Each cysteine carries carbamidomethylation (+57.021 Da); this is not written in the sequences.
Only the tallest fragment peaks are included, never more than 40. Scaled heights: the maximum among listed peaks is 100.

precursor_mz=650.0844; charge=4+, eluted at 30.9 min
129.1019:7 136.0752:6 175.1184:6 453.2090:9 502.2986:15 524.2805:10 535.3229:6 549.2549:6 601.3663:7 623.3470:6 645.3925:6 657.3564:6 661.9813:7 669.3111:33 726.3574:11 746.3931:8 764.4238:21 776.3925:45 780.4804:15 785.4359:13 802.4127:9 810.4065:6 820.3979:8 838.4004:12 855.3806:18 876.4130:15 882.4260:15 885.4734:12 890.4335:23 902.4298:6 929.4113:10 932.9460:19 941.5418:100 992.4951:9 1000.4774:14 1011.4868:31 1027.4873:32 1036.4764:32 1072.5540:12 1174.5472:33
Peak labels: 175.12 y1 +R, 776.39 y6, 890.43 y7 +N, 1027.49 y8 +H, 726.36 y12 2+, 810.41 y14 2+ +PA, 882.43 y16 2+ +SG, 932.95 y17 2+ +T, 524.28 b15 3+
Sequence: QLQLLHTSGPASISHHNPEDLFR
Probability: 90%
Could also be: none
Matched intensity: 25%
Bond coverage: 8 of 22
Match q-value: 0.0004
Protein: Uncharacterized protein (PPAR00522_LOCUS1068, A0A7S0UJR2)
Residues: 122-144
Order taken from the database: Q1-H6, S8-G9, P10-A11, S12-H15, P18-F22

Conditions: Biological source: Polytomella sp. SAG 198.80. Experimental condition: strain: SAG 198.80; material: cells; medium: HBP medium with butyrate (1 gC/L); time: exponential growth phase. Digestion was done with trypsin. Acquisition was done on Q Exactive HF.